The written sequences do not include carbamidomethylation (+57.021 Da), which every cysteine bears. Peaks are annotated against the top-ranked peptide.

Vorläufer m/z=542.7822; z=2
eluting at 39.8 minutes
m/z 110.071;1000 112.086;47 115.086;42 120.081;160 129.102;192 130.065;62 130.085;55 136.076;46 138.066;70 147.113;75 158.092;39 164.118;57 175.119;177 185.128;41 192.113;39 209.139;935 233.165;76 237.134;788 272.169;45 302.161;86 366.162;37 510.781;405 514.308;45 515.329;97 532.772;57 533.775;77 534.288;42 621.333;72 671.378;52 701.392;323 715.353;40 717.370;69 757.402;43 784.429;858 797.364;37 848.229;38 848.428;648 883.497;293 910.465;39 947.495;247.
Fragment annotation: 175.119 is y1 +R, 515.329 is y5, 701.392 is y7 +GE, 848.428 is y8 +M[Oxidation], 947.495 is y9 +V, 237.134 is b2 +HV, 797.364 is b8, 158.092 is y1-NH3, 784.429 is y8-CH4SO, 883.497 is y9-CH4SO, 366.162 is b3-H2O, 209.139 is a2, 510.781 is precursor-CH4SO^2, 533.775 is precursor-H2O^2, 110.071 is Imm-H, 112.086 is Imm-R-NH3
Sequence: HVM[Oxidation]GEVAGIR 99%
Monoisotopic mass: 1083.5495 Da
Error: +0.3 ppm
Backbone bonds with an ion: 6 of 9
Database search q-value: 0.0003

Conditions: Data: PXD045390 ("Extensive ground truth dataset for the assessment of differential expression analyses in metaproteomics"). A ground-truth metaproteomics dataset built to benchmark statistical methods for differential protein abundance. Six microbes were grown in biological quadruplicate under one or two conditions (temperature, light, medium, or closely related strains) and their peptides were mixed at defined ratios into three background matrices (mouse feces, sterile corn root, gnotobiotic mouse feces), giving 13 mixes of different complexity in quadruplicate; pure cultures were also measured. Proteins were subjected to digestion with trypsin. Measured on Orbitrap Exploris 480 (HCD).